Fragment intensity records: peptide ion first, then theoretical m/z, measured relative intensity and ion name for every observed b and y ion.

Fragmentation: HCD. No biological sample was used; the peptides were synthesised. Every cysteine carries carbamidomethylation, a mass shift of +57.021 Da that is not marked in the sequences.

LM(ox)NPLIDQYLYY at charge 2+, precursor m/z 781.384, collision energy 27
182.081 = 220 = y1+
261.127 = 90 = b2+
345.145 = 999 = y2+
375.170 = 160 = b3+
458.229 = 60 = y3+
472.222 = 80 = b4+
585.307 = 270 = b5+
621.292 = 40 = y4+
698.391 = 519 = b6+
813.417 = 70 = b7+
941.476 = 589 = b8+
1104.539 = 789 = b9+
1187.598 = 50 = y9+
1217.623 = 380 = b10+

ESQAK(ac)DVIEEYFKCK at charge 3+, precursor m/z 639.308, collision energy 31
147.113 = 100 = y1+
217.082 = 60 = b2+
291.657 = 20 = y4++
307.143 = 400 = y2+
345.140 = 30 = b3+
373.189 = 150 = y5++
435.238 = 270 = y3+
437.710 = 110 = y6++
457.235 = 80 = b8++
502.231 = 210 = y7++
558.773 = 519 = y8++
582.307 = 370 = y4+
586.283 = 80 = b5+
608.308 = 270 = y9++
665.821 = 989 = y10++
701.310 = 40 = b6+
745.370 = 460 = y5+
750.874 = 849 = y11++
786.392 = 949 = y12++
800.378 = 70 = b7+
850.422 = 120 = y13++
874.413 = 519 = y6+
893.938 = 70 = y14++
1003.455 = 999 = y7+
1116.539 = 539 = y8+
1215.608 = 180 = y9+
1330.635 = 310 = y10+

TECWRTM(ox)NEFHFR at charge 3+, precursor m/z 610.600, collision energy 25
175.119 = 30 = y1+
230.127 = 20 = y3++
231.098 = 210 = b2+
303.661 = 30 = y4++
322.187 = 30 = y2+
367.158 = 10 = b5++
391.128 = 40 = b3+
459.246 = 40 = y3+
491.199 = 20 = b7++
606.315 = 80 = y4+
612.742 = 40 = b9++
627.296 = 90 = y9++
720.336 = 280 = y10++
733.309 = 20 = b5+
735.357 = 20 = y5+
754.806 = 10 = b11++
800.351 = 999 = y11++
834.356 = 20 = b6+
849.400 = 20 = y6+
864.872 = 130 = y12++

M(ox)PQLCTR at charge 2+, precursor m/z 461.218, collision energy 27
175.119 = 190 = y1+
245.095 = 270 = b2+
276.167 = 280 = y2+
339.174 = 80 = y5++
373.154 = 150 = b3+
387.700 = 909 = y6++
436.197 = 639 = y3+
486.238 = 60 = b4+
549.281 = 999 = y4+
677.340 = 799 = y5+
774.393 = 859 = y6+

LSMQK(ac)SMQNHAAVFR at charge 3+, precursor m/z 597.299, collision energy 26
175.119 = 70 = y1+
201.123 = 280 = b2+
322.187 = 70 = y2+
350.698 = 30 = y6++
407.720 = 30 = y7++
421.256 = 70 = y3+
460.222 = 30 = b4+
471.749 = 30 = y8++
492.293 = 110 = y4+
537.269 = 170 = y9++
563.330 = 130 = y5+
580.785 = 729 = y10++
630.328 = 30 = b5+
665.838 = 999 = y11++
700.389 = 80 = y6+
729.867 = 549 = y12++
795.387 = 809 = y13++
814.432 = 100 = y7+
838.903 = 999 = y14++
942.490 = 40 = y8+
1073.531 = 40 = y9+
1160.563 = 80 = y10+

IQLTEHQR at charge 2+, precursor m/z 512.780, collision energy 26
175.119 = 50 = y1+
242.150 = 539 = b2+
303.178 = 50 = y2+
355.234 = 90 = b3+
392.209 = 140 = y6++
440.236 = 90 = y3+
456.238 = 310 = y7++
569.279 = 110 = y4+
670.327 = 360 = y5+
722.383 = 10 = b6+
783.411 = 999 = y6+
850.442 = 10 = b7+